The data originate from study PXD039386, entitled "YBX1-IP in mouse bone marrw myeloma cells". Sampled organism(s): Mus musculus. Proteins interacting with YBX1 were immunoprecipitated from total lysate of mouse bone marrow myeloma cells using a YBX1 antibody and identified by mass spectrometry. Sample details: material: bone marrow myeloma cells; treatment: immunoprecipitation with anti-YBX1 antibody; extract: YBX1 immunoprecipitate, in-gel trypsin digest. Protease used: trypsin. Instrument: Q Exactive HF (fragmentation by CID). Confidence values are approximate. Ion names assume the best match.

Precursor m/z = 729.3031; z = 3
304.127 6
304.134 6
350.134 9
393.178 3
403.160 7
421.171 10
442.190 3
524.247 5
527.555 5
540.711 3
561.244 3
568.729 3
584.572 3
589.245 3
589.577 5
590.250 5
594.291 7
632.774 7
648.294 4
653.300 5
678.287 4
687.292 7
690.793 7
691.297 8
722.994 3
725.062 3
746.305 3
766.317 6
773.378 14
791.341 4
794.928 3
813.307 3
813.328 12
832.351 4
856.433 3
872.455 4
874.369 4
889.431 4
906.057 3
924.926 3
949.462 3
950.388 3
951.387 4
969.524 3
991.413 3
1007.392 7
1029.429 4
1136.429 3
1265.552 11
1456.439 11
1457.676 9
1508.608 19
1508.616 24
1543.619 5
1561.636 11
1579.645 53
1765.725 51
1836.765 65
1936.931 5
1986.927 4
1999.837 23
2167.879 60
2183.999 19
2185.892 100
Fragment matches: 524.247 y4+ | 653.300 y5+ +E | 813.328 y6+ +C[Carbamidomethyl] | 1007.392 y7+ +H[Carbamidomethyl] | 1136.429 y8+ +E | 568.729 y8++ | 632.774 y9++ +K | 1508.608 y11+ +ED | 1579.645 y12+ +A | 1765.725 y13+ +W | 1836.765 y14+ +A | 1999.837 y15+ +Y | 350.134 b3+ +EGY | 421.171 b4+ +A | 678.287 b6+ +WA | 590.250 b10++ | 687.292 b11++ +H[Carbamidomethyl] | 746.305 y11-NH3++ | 1561.636 y12-H2O+ | 874.369 y13-H2O++ | 991.413 y15-H2O++ | 403.160 b4-H2O+ | 589.245 b5-H2O+ | 393.178 a4+ | 2185.892 prec+
Proposed peptide: EGYAWAEDKEH[Carbamidomethyl]C[Carbamidomethyl]EEYGR (more likely than not, 80%); alternatively EGYAWAEDKE[Carbamidomethyl]HC[Carbamidomethyl]EEYGR (less likely, 10%)
Source protein: RNA-splicing ligase RtcB homolog (Rtcb, Q99LF4)
Organism: Mus musculus
Observed mass: 2184.887 Da